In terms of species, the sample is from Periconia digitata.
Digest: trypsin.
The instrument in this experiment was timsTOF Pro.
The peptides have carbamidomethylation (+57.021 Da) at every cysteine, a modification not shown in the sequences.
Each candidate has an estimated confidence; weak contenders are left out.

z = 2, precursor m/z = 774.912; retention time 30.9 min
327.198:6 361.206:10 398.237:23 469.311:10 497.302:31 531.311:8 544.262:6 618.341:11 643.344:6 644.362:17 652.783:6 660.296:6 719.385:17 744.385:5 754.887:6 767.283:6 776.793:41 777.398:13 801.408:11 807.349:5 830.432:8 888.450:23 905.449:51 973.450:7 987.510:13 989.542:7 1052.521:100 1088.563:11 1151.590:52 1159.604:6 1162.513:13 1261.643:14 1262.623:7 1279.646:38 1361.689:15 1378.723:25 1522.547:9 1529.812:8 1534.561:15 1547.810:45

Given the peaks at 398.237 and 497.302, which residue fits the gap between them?
Difference 99.065, in line with valine (V) (residue mass 99.068).

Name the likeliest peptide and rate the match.
AVVQVFEGTSGIDVK [near certain]

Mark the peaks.
internal VVQ = 327.198; y3 = 361.206; b4 = 398.237; a5 = 469.311; b5 = 497.302; y5 = 531.311; y6 = 618.341; b6 = 644.362; y7 = 719.385; b8 = 830.432; y9 = 905.449; y10 = 1052.521; y11 = 1151.590; y12-H2O = 1261.643; y12-NH3 = 1262.623; y12 = 1279.646; y13-NH3 = 1361.689; y13 = 1378.723

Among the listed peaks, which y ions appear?
y3, y5, y6, y7, y9, y10, y11, y12 and y13.